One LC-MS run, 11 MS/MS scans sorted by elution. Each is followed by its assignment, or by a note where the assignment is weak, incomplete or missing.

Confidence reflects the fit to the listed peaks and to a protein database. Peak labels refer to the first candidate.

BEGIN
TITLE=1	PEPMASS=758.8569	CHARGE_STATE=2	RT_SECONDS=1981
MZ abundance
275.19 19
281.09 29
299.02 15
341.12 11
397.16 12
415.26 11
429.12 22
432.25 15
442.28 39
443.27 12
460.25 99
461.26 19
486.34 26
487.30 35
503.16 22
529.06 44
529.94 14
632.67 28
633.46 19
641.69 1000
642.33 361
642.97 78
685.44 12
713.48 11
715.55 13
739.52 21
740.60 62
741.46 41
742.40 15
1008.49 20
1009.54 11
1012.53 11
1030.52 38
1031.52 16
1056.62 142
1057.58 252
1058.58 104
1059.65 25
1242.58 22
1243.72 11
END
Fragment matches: 275.19 = y2 | 487.30 = y4 | 1057.58 = y11 | 641.69 = y14^2+ | 460.25 = b5 | 1030.52 = b12 | 1242.58 = b14 | 442.28 = b5-H2O | 1012.53 = b12-H2O | 443.27 = b5-H2O isotope | 461.26 = b5 isotope | 1031.52 = b12 isotope | 1058.58 = y11 isotope | 1243.72 = b14 isotope
Peptide: FSPGAPGGSGSQPN(+0.98)QK 80% / anything else 20%

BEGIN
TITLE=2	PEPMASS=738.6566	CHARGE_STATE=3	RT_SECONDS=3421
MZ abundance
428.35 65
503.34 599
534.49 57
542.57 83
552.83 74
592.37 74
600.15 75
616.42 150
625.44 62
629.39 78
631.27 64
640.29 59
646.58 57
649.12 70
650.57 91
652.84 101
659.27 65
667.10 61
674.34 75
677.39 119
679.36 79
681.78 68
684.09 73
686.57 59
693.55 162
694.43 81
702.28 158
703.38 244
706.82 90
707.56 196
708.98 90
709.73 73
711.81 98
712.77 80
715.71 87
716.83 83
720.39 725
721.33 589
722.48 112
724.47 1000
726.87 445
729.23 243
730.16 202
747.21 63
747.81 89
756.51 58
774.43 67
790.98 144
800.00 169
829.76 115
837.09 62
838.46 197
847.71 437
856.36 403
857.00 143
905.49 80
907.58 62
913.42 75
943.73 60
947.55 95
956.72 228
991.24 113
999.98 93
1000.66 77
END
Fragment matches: no ion series assigned
Peptide: no confident match

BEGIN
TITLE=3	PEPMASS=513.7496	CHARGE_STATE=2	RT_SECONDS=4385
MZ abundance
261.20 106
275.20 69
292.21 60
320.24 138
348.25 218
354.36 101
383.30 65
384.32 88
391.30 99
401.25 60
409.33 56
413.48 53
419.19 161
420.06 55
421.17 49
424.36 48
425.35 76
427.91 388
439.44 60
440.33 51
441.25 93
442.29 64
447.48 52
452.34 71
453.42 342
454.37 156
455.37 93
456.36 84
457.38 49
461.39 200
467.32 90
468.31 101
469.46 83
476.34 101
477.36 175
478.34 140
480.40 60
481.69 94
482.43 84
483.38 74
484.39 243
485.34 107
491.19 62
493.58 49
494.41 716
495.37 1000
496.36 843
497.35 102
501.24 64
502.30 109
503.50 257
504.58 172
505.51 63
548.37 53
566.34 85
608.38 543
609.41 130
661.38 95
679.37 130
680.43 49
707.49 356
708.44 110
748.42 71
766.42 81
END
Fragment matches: 261.20 = y2 | 348.25 = y3 | 461.39 = y4 | 608.38 = y5 | 707.49 = y6 | 354.36 = y6^2+ | 427.91 = y7^2+ | 320.24 = b3 | 419.19 = b4 | 566.34 = b5 | 679.37 = b6 | 766.42 = b7 | 401.25 = b4-H2O | 548.37 = b5-H2O | 661.38 = b6-H2O | 748.42 = b7-H2O | 292.21 = a3 | 391.30 = a4 | 420.06 = b4 isotope | 609.41 = y5 isotope | 680.43 = b6 isotope | 708.44 = y6 isotope
Peptide: N(+0.98)GFVM(+15.99)LSNK 99%
Monoisotopic mass: 1025.4852 Da; Precursor mass error: -0.5 ppm; Stretches of unproven order: N1-G2, N8-K9

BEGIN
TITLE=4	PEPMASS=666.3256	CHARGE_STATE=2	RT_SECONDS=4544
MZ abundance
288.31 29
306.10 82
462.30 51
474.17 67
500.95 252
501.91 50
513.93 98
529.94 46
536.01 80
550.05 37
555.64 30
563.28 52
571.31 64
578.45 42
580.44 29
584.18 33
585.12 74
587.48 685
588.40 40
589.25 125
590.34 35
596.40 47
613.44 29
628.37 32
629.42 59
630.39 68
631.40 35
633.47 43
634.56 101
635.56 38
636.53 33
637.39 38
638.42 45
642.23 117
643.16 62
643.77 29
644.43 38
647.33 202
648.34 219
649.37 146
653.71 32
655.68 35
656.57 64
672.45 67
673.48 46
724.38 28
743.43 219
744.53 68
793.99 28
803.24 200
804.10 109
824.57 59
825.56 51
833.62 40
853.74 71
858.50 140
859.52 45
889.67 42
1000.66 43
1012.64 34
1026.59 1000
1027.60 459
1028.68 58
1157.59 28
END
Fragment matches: 288.31 = y2 | 462.30 = y3 | 672.45 = y5 | 743.43 = y6 | 858.50 = y7 | 1026.59 = y9 | 513.93 = y9^2+ | 587.48 = y10^2+ | 306.10 = b3 | 474.17 = b5 | 589.25 = b6 | 1157.59 = b11 | 571.31 = b6-H2O | 642.23 = b7-H2O | 590.34 = b6 isotope | 643.16 = b7-H2O isotope | 744.53 = y6 isotope | 859.52 = y7 isotope | 1027.60 = y9 isotope
Peptide: SAM(+15.99)PADAPLC(+71.04)LR 75% / anything else 25%

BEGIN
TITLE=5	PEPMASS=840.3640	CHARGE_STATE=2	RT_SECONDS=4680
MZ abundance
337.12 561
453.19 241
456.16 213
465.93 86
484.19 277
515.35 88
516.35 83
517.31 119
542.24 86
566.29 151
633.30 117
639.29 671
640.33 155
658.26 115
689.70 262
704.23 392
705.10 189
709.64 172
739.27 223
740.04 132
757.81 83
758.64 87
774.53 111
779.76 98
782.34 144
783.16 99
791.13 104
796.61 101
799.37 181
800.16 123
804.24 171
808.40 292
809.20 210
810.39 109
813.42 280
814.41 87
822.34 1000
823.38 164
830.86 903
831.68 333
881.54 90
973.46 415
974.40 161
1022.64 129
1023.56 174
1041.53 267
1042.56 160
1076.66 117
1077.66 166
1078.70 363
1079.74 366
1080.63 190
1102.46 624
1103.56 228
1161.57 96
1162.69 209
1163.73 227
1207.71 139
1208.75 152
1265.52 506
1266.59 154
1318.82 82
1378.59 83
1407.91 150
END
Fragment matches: 542.24 = y4 | 639.29 = y5 | 813.42 = y6 | 973.46 = y7 | 1102.46 = y8 | 1265.52 = y9 | 633.30 = y9^2+ | 1378.59 = y10 | 1041.53 = b8 | 1023.56 = b8-H2O | 830.86 = parent-H2O^2+ | 640.33 = y5 isotope | 814.41 = y6 isotope | 974.40 = y7 isotope | 1042.56 = b8 isotope | 1103.56 = y8 isotope | 1266.59 = y9 isotope
Peptide: TTVLYEC(+57.02)C(+71.04)PGYM(+15.99)R 65% / TTVLYEC(+57.02)C(+71.04)P(+15.99)GYMR 25%
Too few site-determining ions to place the modification firmly.

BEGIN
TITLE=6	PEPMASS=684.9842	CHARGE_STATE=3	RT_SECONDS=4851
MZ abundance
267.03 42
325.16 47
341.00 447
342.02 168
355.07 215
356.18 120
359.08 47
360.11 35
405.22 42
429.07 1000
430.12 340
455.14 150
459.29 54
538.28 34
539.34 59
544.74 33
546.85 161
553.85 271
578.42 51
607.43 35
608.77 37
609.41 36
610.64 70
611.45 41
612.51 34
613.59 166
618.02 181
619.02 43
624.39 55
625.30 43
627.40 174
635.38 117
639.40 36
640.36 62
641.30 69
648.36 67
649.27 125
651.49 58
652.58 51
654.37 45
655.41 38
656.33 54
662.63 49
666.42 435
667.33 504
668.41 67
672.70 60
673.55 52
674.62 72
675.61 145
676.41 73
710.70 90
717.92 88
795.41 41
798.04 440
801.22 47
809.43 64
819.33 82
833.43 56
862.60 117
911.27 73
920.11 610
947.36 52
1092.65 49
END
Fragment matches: 578.42 = y5 | 635.38 = y6 | 809.43 = y7 | 553.85 = y10^2+ | 618.02 = y11^2+ | 717.92 = y13^2+ | 798.04 = y14^2+ | 862.60 = y15^2+ | 920.11 = y16^2+ | 819.33 = b7 | 947.36 = b8 | 613.59 = y16^3+ or b11-H2O^2+
Peptide: DVDEC(+57.02)SLKPSIC(+71.04)GTAVC(+57.02)K 70% / anything else 30%

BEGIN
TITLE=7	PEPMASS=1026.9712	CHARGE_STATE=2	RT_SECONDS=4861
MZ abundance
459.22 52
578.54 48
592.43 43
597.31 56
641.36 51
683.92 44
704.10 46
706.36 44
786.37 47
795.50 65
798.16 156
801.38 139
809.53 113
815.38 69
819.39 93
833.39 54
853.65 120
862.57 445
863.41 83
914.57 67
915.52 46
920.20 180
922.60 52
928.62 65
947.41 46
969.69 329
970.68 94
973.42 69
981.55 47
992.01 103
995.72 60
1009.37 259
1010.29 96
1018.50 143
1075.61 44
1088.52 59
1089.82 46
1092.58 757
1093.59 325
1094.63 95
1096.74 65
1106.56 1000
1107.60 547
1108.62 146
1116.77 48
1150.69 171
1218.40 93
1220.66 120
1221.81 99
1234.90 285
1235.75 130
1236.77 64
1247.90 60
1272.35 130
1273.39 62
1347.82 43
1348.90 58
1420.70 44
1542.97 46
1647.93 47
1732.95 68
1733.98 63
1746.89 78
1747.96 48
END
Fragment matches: 578.54 = y5 | 809.53 = y7 | 922.60 = y8 | 1009.37 = y9 | 1106.56 = y10 | 1234.90 = y11 | 1347.82 = y12 | 798.16 = y14^2+ | 862.57 = y15^2+ | 920.20 = y16^2+ | 969.69 = y17^2+ | 706.36 = b6 | 819.39 = b7 | 947.41 = b8 | 1647.93 = b15 | 1746.89 = b16 | 1088.52 = y10-H2O | 853.65 = y15-H2O^2+ | 801.38 = b7-H2O | 1010.29 = y9 isotope | 1107.60 = y10 isotope | 1235.75 = y11 isotope | 1747.96 = b16 isotope
Peptide: DVDEC(+57.02)SLKPSIC(+71.04)GTAVC(+57.02)K 65% / anything else 35%

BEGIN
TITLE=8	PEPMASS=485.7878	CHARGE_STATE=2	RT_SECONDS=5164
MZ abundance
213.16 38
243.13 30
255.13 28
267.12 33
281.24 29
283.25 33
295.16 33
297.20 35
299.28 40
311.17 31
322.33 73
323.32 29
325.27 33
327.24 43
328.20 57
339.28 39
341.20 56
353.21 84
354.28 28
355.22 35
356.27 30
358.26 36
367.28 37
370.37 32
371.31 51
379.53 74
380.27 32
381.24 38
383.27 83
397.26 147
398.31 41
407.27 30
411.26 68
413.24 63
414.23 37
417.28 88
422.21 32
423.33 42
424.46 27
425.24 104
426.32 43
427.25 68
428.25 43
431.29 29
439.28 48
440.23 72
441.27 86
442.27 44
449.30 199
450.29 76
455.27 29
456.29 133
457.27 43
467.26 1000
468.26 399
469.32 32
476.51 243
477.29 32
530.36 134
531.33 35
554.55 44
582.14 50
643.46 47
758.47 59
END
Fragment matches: 417.28 = y3 | 530.36 = y4 | 643.46 = y5 | 758.47 = y6 | 213.16 = b2 | 328.20 = b3 | 441.27 = b4 | 423.33 = b4-H2O | 531.33 = y4 isotope
Peptide: (+27.99)-ALDLINKR 65% / anything else 35%

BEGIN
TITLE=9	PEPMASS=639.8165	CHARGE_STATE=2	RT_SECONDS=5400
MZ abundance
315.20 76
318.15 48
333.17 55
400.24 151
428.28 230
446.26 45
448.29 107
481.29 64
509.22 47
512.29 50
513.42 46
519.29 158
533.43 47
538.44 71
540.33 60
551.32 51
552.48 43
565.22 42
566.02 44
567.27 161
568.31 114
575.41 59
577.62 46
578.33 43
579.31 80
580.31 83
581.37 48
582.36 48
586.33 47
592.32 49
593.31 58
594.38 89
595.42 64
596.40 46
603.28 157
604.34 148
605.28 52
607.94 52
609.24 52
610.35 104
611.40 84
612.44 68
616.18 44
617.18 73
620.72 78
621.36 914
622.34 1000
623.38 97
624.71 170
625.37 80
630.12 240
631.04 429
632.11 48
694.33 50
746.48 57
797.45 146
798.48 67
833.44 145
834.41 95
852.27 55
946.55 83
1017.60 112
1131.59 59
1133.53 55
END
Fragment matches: 448.29 = y3 | 519.29 = y4 | 746.48 = y6 | 833.44 = y7 | 946.55 = y8 | 1017.60 = y9 | 333.17 = b3 | 446.26 = b4 | 315.20 = b3-H2O | 428.28 = b4-H2O | 631.04 = parent-H2O^2+ | 834.41 = y7 isotope
Peptide: SC(+71.04)ALSNLAC(+57.02)IR 90%
Monoisotopic mass: 1277.6220 Da; Precursor mass error: -2.8 ppm; Stretches of unproven order: S1-C2, N6-L7, C9-R11

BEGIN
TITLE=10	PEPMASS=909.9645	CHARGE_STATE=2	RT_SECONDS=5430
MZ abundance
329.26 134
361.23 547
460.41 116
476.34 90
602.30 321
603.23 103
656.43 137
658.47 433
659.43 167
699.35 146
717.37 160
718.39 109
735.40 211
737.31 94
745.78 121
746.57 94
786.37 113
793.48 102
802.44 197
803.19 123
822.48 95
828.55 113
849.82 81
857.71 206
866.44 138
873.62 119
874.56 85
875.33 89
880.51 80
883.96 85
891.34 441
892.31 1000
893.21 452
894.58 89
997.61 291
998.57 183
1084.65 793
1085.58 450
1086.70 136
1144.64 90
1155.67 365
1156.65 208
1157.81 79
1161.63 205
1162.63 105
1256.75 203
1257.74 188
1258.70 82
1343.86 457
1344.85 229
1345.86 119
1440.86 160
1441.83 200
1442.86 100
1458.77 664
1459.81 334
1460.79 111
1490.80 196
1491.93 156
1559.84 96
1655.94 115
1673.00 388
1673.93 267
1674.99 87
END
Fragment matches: 361.23 = y3 | 460.41 = y4 | 658.47 = y6 | 997.61 = y9 | 1084.65 = y10 | 1155.67 = y11 | 1256.75 = y12 | 1343.86 = y13 | 1490.80 = y14 | 802.44 = y15^2+ | 866.44 = y16^2+ | 329.26 = b3 | 476.34 = b4 | 735.40 = b7 | 822.48 = b8 | 1161.63 = b11 | 1458.77 = b14 | 1559.84 = b15 | 1673.00 = b16 | 857.71 = y16-H2O^2+ | 717.37 = b7-H2O | 1144.64 = b11-NH3 | 1655.94 = b16-NH3 | 659.43 = y6 isotope | 998.57 = y9 isotope | 1085.58 = y10 isotope | 1156.65 = y11 isotope | 1162.63 = b11 isotope | 1257.74 = y12 isotope | 1344.85 = y13 isotope | 1459.81 = b14 isotope | 1491.93 = y14 isotope | 1673.93 = b16 isotope
Peptide: SQIFSTASD(-18.01)NQPTVTIK 85% / anything else 15%
Monoisotopic mass: 1817.9159 Da; Precursor mass error: -0.8 ppm; Stretches of unproven order: D9-Q11, P12-T13

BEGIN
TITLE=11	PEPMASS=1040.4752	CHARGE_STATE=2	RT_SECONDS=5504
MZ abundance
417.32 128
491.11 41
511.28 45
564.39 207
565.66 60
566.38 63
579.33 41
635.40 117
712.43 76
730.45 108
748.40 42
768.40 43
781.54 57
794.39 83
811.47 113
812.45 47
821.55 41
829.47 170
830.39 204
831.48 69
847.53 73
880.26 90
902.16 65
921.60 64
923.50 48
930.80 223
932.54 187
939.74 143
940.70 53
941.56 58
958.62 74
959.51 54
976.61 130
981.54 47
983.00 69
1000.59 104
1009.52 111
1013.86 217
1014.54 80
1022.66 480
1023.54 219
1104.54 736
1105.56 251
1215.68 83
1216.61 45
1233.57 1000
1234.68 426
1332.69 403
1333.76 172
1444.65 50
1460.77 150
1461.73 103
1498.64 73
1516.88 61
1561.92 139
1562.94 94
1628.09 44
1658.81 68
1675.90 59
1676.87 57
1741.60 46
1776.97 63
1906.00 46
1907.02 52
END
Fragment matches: 417.32 = y3 | 564.39 = y4 | 635.40 = y5 | 932.54 = y8 | 1104.54 = y10 | 1233.57 = y11 | 1332.69 = y12 | 1460.77 = y13 | 1561.92 = y14 | 781.54 = y14^2+ | 1675.90 = y15 | 939.74 = y17^2+ | 748.40 = b7 | 847.53 = b8 | 976.61 = b9 | 1516.88 = b15 | 1906.00 = b18 | 1215.68 = y11-H2O | 1658.81 = y15-NH3 | 730.45 = b7-H2O | 829.47 = b8-H2O | 830.39 = b8-NH3 | 958.62 = b9-H2O | 1498.64 = b15-H2O | 831.48 = b8-NH3 isotope | 1105.56 = y10 isotope | 1234.68 = y11 isotope | 1333.76 = y12 isotope | 1461.73 = y13 isotope | 1562.94 = y14 isotope | 1676.87 = y15 isotope | 1907.02 = b18 isotope
Peptide: TTTTNTQVEGDD(-18.01)EAAFLER 60% / TTTTNTQVEGDDE(-18.01)AAFLER 20% / TTTTNTQVEGD(-18.01)DEAAFLER 10%
Too few site-determining ions to place the modification firmly.

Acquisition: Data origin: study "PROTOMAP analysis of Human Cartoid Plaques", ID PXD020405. The sample was sourced from Homo sapiens. The study compares the proteome of ruptured (ulcerated) regions of human carotid atherosclerotic plaques with stable plaque tissue from the same specimens, using the PROTOMAP approach. Recorded for this sample: material: carotid atherosclerotic plaque tissue; clinical group: carotid atherosclerosis; method: SDS-PAGE in-gel tryptic digest, label-free LC-MS/MS; fraction: gel band 7. Protein cleavage by trypsin. For these spectra the fragmentation method was CID. Fragment m/z values are accurate only to about 0.5.